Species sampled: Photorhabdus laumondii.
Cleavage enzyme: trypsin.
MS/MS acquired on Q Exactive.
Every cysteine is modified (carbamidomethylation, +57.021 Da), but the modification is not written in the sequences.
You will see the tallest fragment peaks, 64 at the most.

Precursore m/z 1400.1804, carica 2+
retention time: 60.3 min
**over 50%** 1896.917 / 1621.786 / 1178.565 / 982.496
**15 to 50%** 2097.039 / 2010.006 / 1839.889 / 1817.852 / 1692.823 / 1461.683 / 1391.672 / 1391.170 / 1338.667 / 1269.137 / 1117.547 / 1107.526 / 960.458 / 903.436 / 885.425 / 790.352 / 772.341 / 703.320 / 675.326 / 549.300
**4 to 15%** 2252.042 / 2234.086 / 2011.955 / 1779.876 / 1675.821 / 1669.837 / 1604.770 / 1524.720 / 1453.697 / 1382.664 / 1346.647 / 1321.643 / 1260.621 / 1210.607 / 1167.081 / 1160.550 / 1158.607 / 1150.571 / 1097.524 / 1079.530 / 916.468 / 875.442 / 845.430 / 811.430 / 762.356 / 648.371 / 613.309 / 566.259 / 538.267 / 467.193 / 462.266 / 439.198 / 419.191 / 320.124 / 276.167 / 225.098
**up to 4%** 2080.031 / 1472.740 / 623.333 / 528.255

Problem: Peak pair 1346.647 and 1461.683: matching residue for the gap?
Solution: They sit 115.036 apart, and that matches aspartate (D) (residue mass 115.027).

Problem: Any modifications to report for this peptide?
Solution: No modifications to list.

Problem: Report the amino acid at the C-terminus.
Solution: It is arginine (R).

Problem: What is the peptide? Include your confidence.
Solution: {"FDGFVHSIGFAPADQLDGNYVSSVTR": "99%"}

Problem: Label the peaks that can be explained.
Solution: y2 276.167, y4 462.266, y5 549.300, y6 648.371, y7 811.430, y9 982.496, y10 1097.524, y11 1210.607, y12 1338.667, y13 1453.697, y14 1524.720, y15 1621.786, y16 1692.823, y17 1839.889, y18 1896.917, y19 2010.006, y20 2097.039, y21 2234.086, y21^2 1117.547, y22^2 1167.081, y24^2 1269.137, b3 320.124, b4 467.193, b5 566.259, b6 703.320, b7 790.352, b8 903.436, b9 960.458, b10 1107.526, b11 1178.565, b13 1346.647, b14 1461.683, b17 1817.852, y12-NH3 1321.643, y15-NH3 1604.770, y24-NH3^2 1260.621, b7-H2O 772.341, b8-H2O 885.425, b11-H2O 1160.550, a4 439.198, a5 538.267, a6 675.326, a7 762.356, a8 875.442, a10 1079.530, a11 1150.571, precursor-H2O^2 1391.170, precursor-NH3^2 1391.672, int(HS) 225.098, int(DGFV) 419.191

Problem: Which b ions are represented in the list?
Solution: b3, b4, b5, b6, b7, b8, b9, b10, b11, b13, b14 and b17.

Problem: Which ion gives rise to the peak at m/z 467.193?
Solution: Peak m/z 467.193 -> b4: the first 4 residues (FDGF), charge 1+.

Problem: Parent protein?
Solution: Enoyl-[acyl-carrier-protein] reductase [NADH] (fabI, A0A6L9JFZ7), residues 85 to 110.